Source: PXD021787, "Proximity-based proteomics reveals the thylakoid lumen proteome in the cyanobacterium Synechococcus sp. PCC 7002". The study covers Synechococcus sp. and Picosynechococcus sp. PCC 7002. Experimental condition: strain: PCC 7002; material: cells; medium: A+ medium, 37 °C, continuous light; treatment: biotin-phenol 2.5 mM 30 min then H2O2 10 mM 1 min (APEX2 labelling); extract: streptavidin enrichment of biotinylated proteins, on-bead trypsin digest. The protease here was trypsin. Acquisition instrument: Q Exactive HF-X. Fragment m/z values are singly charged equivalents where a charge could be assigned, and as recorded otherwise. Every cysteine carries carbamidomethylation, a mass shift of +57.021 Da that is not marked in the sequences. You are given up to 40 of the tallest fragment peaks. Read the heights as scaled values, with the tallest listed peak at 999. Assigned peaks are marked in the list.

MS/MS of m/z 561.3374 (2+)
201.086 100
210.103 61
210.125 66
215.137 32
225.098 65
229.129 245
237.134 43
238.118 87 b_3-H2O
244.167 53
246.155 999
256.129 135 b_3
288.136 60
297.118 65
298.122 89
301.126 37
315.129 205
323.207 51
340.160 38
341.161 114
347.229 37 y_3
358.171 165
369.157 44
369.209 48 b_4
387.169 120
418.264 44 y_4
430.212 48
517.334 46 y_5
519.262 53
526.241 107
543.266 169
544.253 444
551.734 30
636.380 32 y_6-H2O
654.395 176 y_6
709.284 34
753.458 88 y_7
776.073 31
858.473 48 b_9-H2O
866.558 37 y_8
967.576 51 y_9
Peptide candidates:
- GPTLVHVATVK [firm, 99%]
PTMs: none
Share of listed intensity explained: 19%
From protein: 1-deoxy-D-xylulose-5-phosphate synthase (dxs, B1XKC5)